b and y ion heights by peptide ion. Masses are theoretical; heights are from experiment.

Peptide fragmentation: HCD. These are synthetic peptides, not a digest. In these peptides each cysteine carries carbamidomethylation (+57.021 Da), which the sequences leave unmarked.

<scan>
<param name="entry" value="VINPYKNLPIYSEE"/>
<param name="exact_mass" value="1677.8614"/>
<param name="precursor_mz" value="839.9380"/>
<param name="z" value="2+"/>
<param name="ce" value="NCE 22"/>
<mz>148.060 213.160 277.103 327.203 364.135 527.198 701.890 733.862 737.335 942.541 1152.678 1315.741 1352.673</mz>
<intensity>57 38 46 56 86 100 46 69 86 75 67 78 58</intensity>
<ann>"y1" "b2" "y2" "b3" "y3" "y4" "b12(2+)" "y12(2+)" "y6" "b8" "b10" "b11" "y11"</ann>
</scan>

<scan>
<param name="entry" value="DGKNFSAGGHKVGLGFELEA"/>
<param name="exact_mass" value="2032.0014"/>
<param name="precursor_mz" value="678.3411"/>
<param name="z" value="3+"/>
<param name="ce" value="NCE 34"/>
<mz>173.056 219.098 301.151 325.151 332.182 415.194 486.220 550.268 562.262 600.325 628.313 628.835 649.294 684.855 713.365 720.331 786.900 851.421 907.963 971.433</mz>
<intensity>7 37 32 7 20 46 19 12 47 12 22 6 12 18 37 7 44 100 16 15</intensity>
<ann>"b2" "y2" "b3" "b6(2+)" "y3" "b4" "b10(2+)" "b11(2+)" "b5" "y11(2+)" "b13(2+)" "y12(2+)" "b6" "b14(2+)" "b15(2+)" "b7" "b16(2+)" "b17(2+)" "b18(2+)" "b10"</ann>
</scan>

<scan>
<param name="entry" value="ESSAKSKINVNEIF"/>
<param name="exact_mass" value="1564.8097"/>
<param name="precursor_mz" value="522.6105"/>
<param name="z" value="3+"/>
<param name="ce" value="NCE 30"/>
<mz>166.086 217.082 279.170 304.114 375.151 522.788 579.809 621.324 644.331 700.873 831.457 945.500 1044.568</mz>
<intensity>100 5 3 2 2 6 7 5 48 15 4 2 3</intensity>
<ann>"y1" "b2" "y2" "b3" "b4" "b10(2+)" "b11(2+)" "y5" "b12(2+)" "b13(2+)" "b8" "b9" "b10"</ann>
</scan>

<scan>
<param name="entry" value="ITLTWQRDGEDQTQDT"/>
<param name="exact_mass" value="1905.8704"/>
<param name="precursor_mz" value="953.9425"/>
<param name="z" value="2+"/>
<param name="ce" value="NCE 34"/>
<mz>120.066 215.139 235.092 328.223 363.151 429.271 464.199 615.350 658.318 743.409 899.510 1014.537 1071.558 1164.476 1200.601 1292.535 1315.628 1443.686 1478.614 1544.734 1579.662 1672.792 1692.746 1793.794</mz>
<intensity>22 100 8 5 13 19 7 2 1 1 14 19 6 17 26 15 72 22 18 9 16 2 7 3</intensity>
<ann>"y1" "b2" "y2" "b3" "y3" "b4" "y4" "b5" "b11(2+)" "b6" "b7" "b8" "b9" "y10" "b10" "y11" "b11" "b12" "y12" "b13" "y13" "b14" "y14" "y15"</ann>
</scan>

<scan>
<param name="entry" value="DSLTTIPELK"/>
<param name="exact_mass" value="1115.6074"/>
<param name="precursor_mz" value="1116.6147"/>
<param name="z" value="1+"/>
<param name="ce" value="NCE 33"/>
<mz>147.113 203.066 260.197 316.150 389.239 417.198 486.292 518.246 599.376 631.330 700.424 801.472 914.556 1001.588</mz>
<intensity>2 2 23 9 2 6 100 5 7 2 3 2 1 2</intensity>
<ann>"y1" "b2" "y2" "b3" "y3" "b4" "y4" "b5" "y5" "b6" "y6" "y7" "y8" "y9"</ann>
</scan>

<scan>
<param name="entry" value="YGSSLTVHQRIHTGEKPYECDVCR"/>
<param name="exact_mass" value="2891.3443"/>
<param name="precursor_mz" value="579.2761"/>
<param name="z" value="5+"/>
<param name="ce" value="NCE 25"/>
<mz>175.119 221.092 308.124 335.150 355.141 434.218 508.240 549.245 549.721 631.331 640.633 683.319 709.276 729.006 757.324 762.029 795.711 825.854 833.406 838.318 862.416</mz>
<intensity>1 8 1 1 1 1 1 1 1 1 1 100 1 4 1 1 3 1 1 1 1</intensity>
<ann>"y1" "b2" "b3" "y2" "y5(2+)" "y3" "b5" "y4" "y8(2+)" "b17(3+)" "y15(3+)" "y16(3+)" "y5" "y17(3+)" "y12(2+)" "y18(3+)" "y19(3+)" "y13(2+)" "y20(3+)" "y6" "y21(3+)"</ann>
</scan>

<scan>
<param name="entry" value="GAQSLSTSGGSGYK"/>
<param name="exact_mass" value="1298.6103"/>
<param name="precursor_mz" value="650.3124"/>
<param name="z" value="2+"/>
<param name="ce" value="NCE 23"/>
<mz>129.066 147.113 257.124 344.156 367.198 422.196 454.230 457.241 511.251 544.273 568.273 586.283 645.320 655.305 756.352 843.384 956.468 1043.500</mz>
<intensity>8 6 15 16 5 10 5 24 6 10 15 27 4 15 24 100 18 33</intensity>
<ann>"b2" "y1" "b3" "b4" "y3" "y9(2+)" "y4" "b5" "y5" "b6" "y6" "y12(2+)" "b7" "y7" "y8" "y9" "y10" "y11"</ann>
</scan>

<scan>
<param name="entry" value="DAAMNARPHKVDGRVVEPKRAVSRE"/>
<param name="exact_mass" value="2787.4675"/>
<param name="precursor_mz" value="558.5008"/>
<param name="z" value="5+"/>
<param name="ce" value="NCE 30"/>
<mz>148.060 187.071 258.108 471.778 494.955 561.299 566.320 596.306 609.018 616.316 635.367 653.820 687.055</mz>
<intensity>25 49 21 21 100 3 6 4 5 4 3 15 8</intensity>
<ann>"y1" "b2" "b3" "y8(2+)" "y13(3+)" "y5" "y15(3+)" "b11(2+)" "y16(3+)" "b17(3+)" "y11(2+)" "b12(2+)" "y18(3+)"</ann>
</scan>

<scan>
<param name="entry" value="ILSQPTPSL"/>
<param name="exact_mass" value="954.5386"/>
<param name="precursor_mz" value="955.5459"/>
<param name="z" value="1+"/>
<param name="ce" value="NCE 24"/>
<mz>227.175 314.207 316.187 417.234 442.266 514.287 539.319 640.366 642.346 729.378 737.419 824.451 842.462</mz>
<intensity>5 1 28 1 13 100 3 43 9 12 2 6 2</intensity>
<ann>"b2" "b3" "y3" "y4" "b4" "y5" "b5" "b6" "y6" "y7" "b7" "b8" "y8"</ann>
</scan>